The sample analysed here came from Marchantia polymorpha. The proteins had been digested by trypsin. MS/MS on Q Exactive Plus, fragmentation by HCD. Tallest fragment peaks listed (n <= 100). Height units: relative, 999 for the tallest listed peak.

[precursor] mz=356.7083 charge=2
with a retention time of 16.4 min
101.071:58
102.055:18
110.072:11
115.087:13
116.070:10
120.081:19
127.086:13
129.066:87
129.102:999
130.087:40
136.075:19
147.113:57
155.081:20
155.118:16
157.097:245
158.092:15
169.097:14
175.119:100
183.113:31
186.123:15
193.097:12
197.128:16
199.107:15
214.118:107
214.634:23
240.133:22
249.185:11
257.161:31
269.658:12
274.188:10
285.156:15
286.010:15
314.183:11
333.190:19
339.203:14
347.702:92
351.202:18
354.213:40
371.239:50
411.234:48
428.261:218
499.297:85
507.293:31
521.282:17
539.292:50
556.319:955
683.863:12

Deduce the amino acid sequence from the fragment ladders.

The precursor at m/z 356.7083, charge 2+, has a neutral mass of 711.402 Da.

y ions: C-terminus first, starting mass water plus a proton (19.018):
y1 175.119: +156.101 = R
y2 274.188: +99.069 = V
y3 371.239: +97.051 = P
y4 428.261: +57.022 = G
y5 499.297: +71.036 = A
y6 556.319: +57.022 = G
Beyond the last y ion, up to the whole peptide (MH+): 156.09 = possibly R, or G + V (order not shown)

The b ions, taken from the N-terminus, build up from a proton (1.007):
b(n) 157.097: +156.090 = possibly R, or G + V (order not shown)
b(n) 214.118: +57.021 = G
b(n) 285.156: +71.038 = A

Combined: [156.090]GAGPVR. These steps give only the mass of each gap.

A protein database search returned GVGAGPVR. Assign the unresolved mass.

Gap 156.090 -> GV (156.090)
Calculated mass 711.403 Da; observed 711.402 Da.

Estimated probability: 99%
Fragment annotation:
internal-GA-CO	101.071
internal-GP-CO	127.086
internal-GA	129.066
a2	129.102
internal-GP	155.081
b2	157.097
y1-NH3	158.092
y1	175.119
a3	186.123
internal-PV	197.128
b3	214.118
y4++	214.634
y2-NH3	257.161
y2	274.188
b4	285.156
parent-H2O++	347.702
y3-NH3	354.213
y3	371.239
y4-NH3	411.234
y4	428.261
y5	499.297
y6-NH3	539.292
y6	556.319